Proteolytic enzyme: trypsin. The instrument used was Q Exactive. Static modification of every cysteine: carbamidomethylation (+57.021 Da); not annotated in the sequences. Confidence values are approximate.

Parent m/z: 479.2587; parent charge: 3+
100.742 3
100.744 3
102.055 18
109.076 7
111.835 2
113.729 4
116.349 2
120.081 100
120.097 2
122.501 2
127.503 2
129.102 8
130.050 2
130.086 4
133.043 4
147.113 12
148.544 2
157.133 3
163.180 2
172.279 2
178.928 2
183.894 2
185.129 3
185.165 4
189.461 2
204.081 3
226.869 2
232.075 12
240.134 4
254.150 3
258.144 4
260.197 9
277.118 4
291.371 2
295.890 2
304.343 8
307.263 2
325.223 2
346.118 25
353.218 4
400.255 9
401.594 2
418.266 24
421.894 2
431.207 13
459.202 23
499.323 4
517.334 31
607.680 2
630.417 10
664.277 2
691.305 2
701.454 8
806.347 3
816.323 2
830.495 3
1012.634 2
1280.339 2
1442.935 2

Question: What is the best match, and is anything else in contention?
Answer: {"CANIFEALVGTLK": "99%"}

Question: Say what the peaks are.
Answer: immonium E at 102.055 | immonium F at 120.081 | y1-H2O at 129.102 | y1-NH3 at 130.086 | a1 at 133.043 | y1 at 147.113 | int(AL-CO) at 157.133 | int(AL) at 185.129 | a2 at 204.081 | b2 at 232.075 | int(VGT-H2O) at 240.134 | int(VGT) at 258.144 | y2 at 260.197 | int(FE) at 277.118 | b3 at 346.118 | y4-H2O at 400.255 | y4 at 418.266 | a4 at 431.207 | b4 at 459.202 | y5-H2O at 499.323 | y5 at 517.334 | y6 at 630.417 | y7 at 701.454 | b7 at 806.347 | y8 at 830.495

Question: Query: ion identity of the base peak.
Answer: Ion: immonium F. m/z: 120.081. Corresponds to the immonium ion of phenylalanine.

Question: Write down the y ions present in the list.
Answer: y1, y2, y4, y5, y6, y7 and y8.

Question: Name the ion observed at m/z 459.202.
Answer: m/z 459.202 represents b4, namely the first 4 residues (CANI), charge 1+.